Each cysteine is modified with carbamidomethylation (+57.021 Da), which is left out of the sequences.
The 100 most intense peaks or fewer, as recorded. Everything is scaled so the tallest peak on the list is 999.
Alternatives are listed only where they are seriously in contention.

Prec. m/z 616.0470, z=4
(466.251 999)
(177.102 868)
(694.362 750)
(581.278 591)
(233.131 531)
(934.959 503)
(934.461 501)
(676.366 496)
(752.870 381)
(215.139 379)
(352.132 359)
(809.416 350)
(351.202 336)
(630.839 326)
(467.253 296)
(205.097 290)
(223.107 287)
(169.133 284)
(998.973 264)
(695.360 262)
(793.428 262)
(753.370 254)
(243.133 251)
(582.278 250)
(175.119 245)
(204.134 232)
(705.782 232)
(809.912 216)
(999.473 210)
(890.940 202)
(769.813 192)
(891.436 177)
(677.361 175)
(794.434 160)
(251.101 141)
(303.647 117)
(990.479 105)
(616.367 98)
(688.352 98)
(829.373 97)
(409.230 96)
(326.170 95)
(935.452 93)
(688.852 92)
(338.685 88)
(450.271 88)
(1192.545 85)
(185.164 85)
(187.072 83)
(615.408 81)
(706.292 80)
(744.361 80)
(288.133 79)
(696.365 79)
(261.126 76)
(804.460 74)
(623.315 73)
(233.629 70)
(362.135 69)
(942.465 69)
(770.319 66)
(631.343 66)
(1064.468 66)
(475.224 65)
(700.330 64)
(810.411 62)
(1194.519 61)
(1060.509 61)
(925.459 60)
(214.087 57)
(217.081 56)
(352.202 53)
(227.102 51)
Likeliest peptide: GFM[Oxidation]IESYLEDGRQDKPEVFGK
Conf.: near certain, 99%
Close rivals: none
Mods: oxidation on M3
Calculated monoisotopic mass: 2460.1631 Da
Explained intensity: 55%
Bond coverage: 13 of 20
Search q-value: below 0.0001
Protein match: Phospho-2-dehydro-3-deoxyheptonate aldolase (IGS65_009270, A0AAX1K274)
Organism: Streptococcus mutans
Measured neutral mass: 2460.159 Da
Residues the ladder does not order: G1-F2, I4-E5, G11-D14, P16-E17, G20-K21
Peaks accounted for:
177.102  a(2)
204.134  y(2)
205.097  b(2)
215.139  internal IE-CO
217.081  internal ES
223.107  internal SY-CO
227.102  internal PE
233.131  internal M[Oxidation]I-CO
243.133  internal IE
251.101  internal SY
261.126  internal M[Oxidation]I
288.133  b(3)-CH4SO
326.170  internal PEV
338.685  y(6)²⁺
351.202  y(3)
352.132  b(3)
352.202  y(3)+i
450.271  y(4)
623.315  y(16)³⁺
630.839  y(11)²⁺
631.343  y(11)²⁺+i
676.366  y(6)
688.352  y(12)²⁺
688.852  y(12)²⁺+i
744.361  y(13)-NH3²⁺
752.870  y(13)²⁺
753.370  y(13)²⁺+i
804.460  y(7)
809.416  y(14)²⁺
809.912  y(14)²⁺+i
810.411  y(14)²⁺+2i
890.940  y(15)²⁺
891.436  y(15)²⁺+i
925.459  y(16)-H2O²⁺
934.461  y(16)²⁺
934.959  y(16)²⁺+i
990.479  y(17)-NH3²⁺
Likely also present: EGLM[Oxidation]TTIHAYTGDQMVLDGPHR (4+), giving y(1) 175.119, b(2) 187.072, y(3) 409.230, y(4) 466.251, y(5) 581.278, y(6) 694.362, y(7) 793.428

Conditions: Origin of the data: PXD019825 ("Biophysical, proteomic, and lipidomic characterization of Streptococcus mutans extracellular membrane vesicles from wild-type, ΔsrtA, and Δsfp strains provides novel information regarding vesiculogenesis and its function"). Species: Streptococcus mutans serotype C. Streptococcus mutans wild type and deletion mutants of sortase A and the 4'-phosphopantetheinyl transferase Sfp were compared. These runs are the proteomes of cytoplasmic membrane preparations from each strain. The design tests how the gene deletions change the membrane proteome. Sample conditions: material: cytoplasmic membrane; medium: Terleckyj defined medium; genotype: srtA deletion. Digested with trypsin. Which instrument? Q Exactive HF.